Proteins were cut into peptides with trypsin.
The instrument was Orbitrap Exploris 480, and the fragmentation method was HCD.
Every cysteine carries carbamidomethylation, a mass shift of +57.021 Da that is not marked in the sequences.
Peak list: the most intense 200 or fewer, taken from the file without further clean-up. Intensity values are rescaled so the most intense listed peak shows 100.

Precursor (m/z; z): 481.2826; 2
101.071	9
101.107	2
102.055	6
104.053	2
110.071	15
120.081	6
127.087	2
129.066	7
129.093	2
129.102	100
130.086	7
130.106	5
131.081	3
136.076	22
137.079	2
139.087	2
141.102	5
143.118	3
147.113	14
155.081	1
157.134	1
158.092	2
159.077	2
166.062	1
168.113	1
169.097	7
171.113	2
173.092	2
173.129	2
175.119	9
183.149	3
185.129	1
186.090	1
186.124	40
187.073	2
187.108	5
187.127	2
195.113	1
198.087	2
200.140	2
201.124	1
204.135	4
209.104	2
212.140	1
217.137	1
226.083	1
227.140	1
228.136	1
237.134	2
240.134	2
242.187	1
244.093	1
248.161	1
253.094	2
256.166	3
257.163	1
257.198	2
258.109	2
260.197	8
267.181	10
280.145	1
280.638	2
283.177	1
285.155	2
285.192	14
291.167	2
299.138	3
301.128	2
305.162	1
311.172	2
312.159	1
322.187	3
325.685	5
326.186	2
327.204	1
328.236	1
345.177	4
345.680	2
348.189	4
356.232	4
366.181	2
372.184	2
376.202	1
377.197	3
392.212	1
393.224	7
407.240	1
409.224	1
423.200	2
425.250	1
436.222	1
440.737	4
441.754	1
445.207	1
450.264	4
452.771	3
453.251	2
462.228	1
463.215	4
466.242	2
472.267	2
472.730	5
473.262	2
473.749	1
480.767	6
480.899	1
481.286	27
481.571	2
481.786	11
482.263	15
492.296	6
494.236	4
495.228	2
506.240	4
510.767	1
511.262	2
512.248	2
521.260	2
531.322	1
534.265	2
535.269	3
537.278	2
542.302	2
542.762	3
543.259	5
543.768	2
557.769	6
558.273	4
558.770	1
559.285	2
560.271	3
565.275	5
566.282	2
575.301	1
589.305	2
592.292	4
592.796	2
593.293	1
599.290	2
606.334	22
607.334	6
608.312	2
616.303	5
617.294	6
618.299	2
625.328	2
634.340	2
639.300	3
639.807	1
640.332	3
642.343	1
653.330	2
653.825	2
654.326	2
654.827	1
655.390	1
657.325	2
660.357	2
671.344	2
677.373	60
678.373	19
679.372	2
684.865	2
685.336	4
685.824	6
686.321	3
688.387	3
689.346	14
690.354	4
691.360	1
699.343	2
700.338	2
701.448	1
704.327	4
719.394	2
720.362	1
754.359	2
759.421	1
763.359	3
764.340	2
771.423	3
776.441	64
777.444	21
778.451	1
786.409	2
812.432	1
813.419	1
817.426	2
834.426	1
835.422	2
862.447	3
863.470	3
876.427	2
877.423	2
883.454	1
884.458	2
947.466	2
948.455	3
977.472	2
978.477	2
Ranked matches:
1. GKVANVAFR - 99%
Modifications: none
Chemical formula: C43H72N14O11
Theoretical neutral mass: 960.5505 Da
Error: +0.2 ppm
From protein: Diaminopimelate decarboxylase (lysA, A0AAQ0LU00)
Protein positions: 130-138
Organism: Bacteroides intestinalis
Precursor neutral mass: 960.551 Da
Matched peaks:
101.107,K immonium
120.081,F immonium
158.092,y1-NH3
168.113,b2-H2O
169.097,b2-NH3
175.119,y1
186.124,b2
187.127,b2 iso1
257.198,a3
267.181,b3-H2O
285.155,int(VAN)
285.192,b3
305.162,y2-NH3
322.187,y2
328.236,a4
356.232,b4
376.202,y3-NH3
393.224,y3
452.771,y8(2+)
481.286,parent(2+)
481.786,parent(2+) iso1
492.296,y4
589.305,y5-NH3
606.334,y5
607.334,y5 iso1
677.373,y6
678.373,y6 iso1
679.372,y6 iso2
759.421,y7-NH3
776.441,y7
777.444,y7 iso1
778.451,y7 iso2
Apparently also in the isolation window: KM(+15.99)LAEDLK/2 at m/z 482.26, with y1 147.113, y2 260.197, y5 575.301, y6 688.387, b6 704.327, y7 835.422